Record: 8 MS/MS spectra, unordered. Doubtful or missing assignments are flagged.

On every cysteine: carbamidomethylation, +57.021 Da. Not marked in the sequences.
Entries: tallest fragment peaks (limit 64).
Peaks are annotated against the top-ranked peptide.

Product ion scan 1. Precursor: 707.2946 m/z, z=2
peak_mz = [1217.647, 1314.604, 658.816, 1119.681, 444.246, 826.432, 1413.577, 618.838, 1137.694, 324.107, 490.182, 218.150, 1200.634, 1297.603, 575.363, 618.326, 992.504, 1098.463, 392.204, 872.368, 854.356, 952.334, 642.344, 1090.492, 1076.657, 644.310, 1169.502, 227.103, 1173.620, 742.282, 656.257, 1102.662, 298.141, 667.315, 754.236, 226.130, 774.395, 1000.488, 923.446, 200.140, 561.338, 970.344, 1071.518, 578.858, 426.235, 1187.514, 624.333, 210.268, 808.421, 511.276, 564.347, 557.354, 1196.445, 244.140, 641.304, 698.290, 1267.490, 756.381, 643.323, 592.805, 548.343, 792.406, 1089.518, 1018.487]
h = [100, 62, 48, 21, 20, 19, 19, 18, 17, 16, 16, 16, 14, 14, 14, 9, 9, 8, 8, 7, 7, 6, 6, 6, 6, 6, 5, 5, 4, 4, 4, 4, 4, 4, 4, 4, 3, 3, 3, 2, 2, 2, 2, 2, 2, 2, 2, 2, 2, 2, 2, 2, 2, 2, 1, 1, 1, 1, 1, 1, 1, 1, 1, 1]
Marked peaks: 218.150 y2 +AK, 444.246 y4 +PE, 642.344 y6 +PT, 826.432 y8 +PS, 1090.492 y10 +PS(+79.97), 324.107 b2 +RS(+79.97), 970.344 b8, 1196.445 b10 +PE, 200.140 y2-18, 426.235 y4-18, 624.333 y6-18, 808.421 y8-18, 992.504 y10-98, 226.130 b2-98, 490.182 b4-98, 754.236 b6-18, 872.368 b8-98, 952.334 b8-18, 1098.463 b10-98, 1169.502 b11-98, 698.290 prec-18(2+), 1413.577 prec, 298.141 int PEA
Match: RS(+79.97)PS(+79.97)PSPTPEAK, probability 99%
Bonds covered: 5 of 11 | Taxon: Homo sapiens

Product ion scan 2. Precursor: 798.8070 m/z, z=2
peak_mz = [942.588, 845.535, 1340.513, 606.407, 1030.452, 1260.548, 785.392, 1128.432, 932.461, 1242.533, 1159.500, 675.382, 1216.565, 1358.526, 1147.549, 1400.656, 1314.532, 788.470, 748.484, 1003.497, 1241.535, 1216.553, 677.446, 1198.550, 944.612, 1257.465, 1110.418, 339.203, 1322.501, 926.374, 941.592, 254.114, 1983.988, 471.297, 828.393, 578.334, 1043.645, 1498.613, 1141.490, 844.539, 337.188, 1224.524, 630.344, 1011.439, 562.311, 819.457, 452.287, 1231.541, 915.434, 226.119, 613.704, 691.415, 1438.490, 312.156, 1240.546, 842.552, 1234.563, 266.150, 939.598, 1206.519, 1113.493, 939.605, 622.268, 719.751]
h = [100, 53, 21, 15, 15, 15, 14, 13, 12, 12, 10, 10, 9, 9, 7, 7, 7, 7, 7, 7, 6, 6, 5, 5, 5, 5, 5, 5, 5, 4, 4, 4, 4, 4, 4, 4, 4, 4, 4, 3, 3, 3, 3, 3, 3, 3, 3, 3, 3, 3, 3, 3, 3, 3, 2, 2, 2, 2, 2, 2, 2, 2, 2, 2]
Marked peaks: 1030.452 y8, 785.392 y7-98, 932.461 y8-98, 1003.497 y9-98, 1147.549 y11-98, 1234.563 y12-98, 1314.532 y12-18, 254.114 b3-98
Match: S(+79.97)PSGSAFGS(+79.97)QENLR, probability 75% / SPS(+79.97)GSAFGS(+79.97)QENLR, probability 15%
Localization is not certain.
Taxon: Homo sapiens

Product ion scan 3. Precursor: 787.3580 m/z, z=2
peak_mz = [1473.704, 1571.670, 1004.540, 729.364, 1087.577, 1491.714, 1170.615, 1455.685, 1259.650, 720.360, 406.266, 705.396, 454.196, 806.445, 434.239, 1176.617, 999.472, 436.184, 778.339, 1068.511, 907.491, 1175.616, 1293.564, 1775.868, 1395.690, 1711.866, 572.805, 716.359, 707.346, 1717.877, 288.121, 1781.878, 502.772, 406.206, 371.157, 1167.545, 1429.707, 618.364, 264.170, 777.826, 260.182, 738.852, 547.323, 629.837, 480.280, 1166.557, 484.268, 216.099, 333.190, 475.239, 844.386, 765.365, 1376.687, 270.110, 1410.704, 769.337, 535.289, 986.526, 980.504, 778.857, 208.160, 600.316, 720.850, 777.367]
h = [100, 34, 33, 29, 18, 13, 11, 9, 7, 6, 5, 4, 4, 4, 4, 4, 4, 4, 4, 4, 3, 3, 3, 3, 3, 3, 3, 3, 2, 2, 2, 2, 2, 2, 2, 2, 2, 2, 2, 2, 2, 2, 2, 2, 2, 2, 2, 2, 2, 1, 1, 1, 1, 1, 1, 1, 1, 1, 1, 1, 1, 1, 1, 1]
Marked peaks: 333.190 y3 +ASR, 434.239 y4 +T, 547.323 y5 +I, 618.364 y6 +A, 705.396 y7 +S, 806.445 y8 +T, 907.491 y9 +T, 1004.540 y10 +P, 502.772 y10(2+), 288.121 b3 +ADT, 986.526 y10-18, 1087.577 y11-98, 1167.545 y11-18, 270.110 b3-18, 371.157 b4-18, 778.857 prec-17(2+)
Match: ADTTT(+79.97)PTTSAITASR, probability 98%
Bonds covered: 9 of 14 | Taxon: Homo sapiens

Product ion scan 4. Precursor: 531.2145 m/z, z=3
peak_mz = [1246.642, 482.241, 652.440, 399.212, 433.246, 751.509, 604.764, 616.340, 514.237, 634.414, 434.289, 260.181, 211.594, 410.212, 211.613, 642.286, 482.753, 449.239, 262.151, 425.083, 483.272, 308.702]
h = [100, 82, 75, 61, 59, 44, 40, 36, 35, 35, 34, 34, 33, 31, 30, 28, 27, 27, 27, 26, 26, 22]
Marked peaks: 262.151 y2 +SR, 399.212 y3 +H, 514.237 y4 +D, 642.286 y5 +Q, 604.764 y10-98(2+)
Match: GLDHS(+79.97)SSWQDHSR, probability 30% / GLDHSSS(+79.97)WQDHSR, probability 30% / GLDHSS(+79.97)SWQDHSR, probability 30%
Localization is not certain.
Taxon: Homo sapiens

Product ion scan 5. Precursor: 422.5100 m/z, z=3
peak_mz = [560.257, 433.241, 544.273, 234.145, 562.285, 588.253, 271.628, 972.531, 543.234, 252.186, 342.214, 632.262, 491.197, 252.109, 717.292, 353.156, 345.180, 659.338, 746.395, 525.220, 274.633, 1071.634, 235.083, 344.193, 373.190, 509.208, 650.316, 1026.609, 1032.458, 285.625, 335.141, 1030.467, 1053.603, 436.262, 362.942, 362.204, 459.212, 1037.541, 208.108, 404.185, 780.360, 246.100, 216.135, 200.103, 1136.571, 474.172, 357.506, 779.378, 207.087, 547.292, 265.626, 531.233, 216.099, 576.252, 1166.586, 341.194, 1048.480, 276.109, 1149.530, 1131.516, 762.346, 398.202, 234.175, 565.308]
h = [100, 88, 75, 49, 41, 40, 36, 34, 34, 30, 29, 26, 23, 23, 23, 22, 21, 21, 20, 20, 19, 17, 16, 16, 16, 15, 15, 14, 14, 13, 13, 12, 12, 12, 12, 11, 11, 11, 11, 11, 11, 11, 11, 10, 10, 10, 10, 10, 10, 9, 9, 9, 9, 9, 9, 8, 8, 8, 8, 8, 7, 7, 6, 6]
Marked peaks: 234.145 y2 +SK, 362.204 y3 +Q, 433.241 y4 +A, 562.285 y5 +E, 659.338 y6 +P, 216.099 b2 +TN, 353.156 b3 +H, 216.135 y2-18, 344.193 y3-18, 345.180 y3-17, 544.273 y5-18, 509.208 b5-98
Match: TNHSS(+79.97)PEAQSK, probability 65% / TNHS(+79.97)SPEAQSK, probability 30%
Localization is not certain.
Taxon: Homo sapiens

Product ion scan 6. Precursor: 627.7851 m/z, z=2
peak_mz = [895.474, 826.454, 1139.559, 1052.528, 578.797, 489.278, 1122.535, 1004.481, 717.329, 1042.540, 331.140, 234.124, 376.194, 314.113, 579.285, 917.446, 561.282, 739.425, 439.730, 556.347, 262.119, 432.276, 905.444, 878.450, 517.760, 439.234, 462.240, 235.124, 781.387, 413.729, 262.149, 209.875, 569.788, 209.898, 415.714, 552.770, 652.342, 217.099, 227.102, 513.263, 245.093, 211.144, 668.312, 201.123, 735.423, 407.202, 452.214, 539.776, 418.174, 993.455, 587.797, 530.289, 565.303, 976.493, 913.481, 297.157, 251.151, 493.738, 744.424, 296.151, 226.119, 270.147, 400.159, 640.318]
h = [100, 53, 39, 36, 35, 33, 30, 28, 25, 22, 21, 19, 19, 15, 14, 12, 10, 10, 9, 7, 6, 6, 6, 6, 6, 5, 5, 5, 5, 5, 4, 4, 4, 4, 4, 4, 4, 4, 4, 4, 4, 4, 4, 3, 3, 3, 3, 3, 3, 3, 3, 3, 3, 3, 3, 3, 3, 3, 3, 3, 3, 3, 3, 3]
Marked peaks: 262.149 y2 +SR, 376.194 y3 +N, 489.278 y4 +L, 739.425 y6 +LH, 826.454 y7 +S, 413.729 y7(2+), 993.455 y8 +S(+79.97), 262.119 b2 +NF, 895.474 y8-98, 1042.540 y9-98, 245.093 b2-17, 331.140 b3-98, 418.174 b4-98, 668.312 b6-98, 234.124 a2, 578.797 prec-98(2+), 201.123 int SL, 251.151 int LH
Match: NFS(+79.97)SLHLNSR, probability 99%
Bonds covered: 6 of 9 | Taxon: Homo sapiens

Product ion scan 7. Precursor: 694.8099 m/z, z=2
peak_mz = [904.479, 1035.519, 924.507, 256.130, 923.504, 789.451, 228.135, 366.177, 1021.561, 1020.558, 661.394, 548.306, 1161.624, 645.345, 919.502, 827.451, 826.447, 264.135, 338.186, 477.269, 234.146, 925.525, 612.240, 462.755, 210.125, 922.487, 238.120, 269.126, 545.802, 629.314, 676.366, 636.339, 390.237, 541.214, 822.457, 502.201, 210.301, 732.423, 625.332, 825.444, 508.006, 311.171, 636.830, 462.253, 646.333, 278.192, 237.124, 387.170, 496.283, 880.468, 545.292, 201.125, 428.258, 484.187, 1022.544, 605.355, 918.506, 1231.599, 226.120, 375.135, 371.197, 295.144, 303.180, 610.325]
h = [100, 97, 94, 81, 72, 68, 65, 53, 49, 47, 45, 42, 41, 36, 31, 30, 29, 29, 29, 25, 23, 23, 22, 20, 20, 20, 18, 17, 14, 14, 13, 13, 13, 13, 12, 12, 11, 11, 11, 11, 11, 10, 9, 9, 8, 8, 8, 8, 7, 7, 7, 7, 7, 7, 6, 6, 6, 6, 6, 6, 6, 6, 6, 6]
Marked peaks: 234.146 y2 +SK, 390.237 y4 +GV, 477.269 y5 +S, 548.306 y6 +A, 661.394 y7 +I, 732.423 y8 +A, 789.451 y9 +G, 904.479 y10 +D, 1035.519 y11 +M, 256.130 b3-98, 387.170 b4-98, 502.201 b5-98, 375.135 int MDGA
Match: SS(+79.97)VMDGAIASGVSK, probability 65% / S(+79.97)SVMDGAIASGVSK, probability 35%
Localization is not certain.
Taxon: Homo sapiens

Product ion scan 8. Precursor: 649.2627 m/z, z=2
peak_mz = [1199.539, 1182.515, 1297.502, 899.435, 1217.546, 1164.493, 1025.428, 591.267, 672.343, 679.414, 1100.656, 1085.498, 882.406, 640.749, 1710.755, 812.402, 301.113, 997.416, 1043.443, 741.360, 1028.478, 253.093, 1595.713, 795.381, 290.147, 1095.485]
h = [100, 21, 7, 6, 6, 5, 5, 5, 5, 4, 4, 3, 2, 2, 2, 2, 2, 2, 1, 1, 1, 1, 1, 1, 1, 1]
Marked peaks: 290.147 y2 +DR, 672.343 y5 +PER, 997.416 y8 +SAS(+79.97), 301.113 b3 +NGE, 741.360 y6-98, 812.402 y7-98, 899.435 y8-98, 1028.478 y9-98, 1085.498 y10-98, 1025.428 b10-98, 640.749 prec-17(2+)
Match: NGESAS(+79.97)PERDR, probability 95%
Bonds covered: 3 of 10 | Taxon: Homo sapiens

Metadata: The sample derives from Homo sapiens. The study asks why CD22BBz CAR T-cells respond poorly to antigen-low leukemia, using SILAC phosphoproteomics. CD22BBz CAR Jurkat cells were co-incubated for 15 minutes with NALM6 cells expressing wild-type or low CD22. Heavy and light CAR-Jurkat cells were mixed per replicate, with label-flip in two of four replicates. The digest was prepared with trypsin. Measurements were performed with Q Exactive HF-X as the instrument. Fragments with a clear isotope pattern were recalculated as singly charged ions.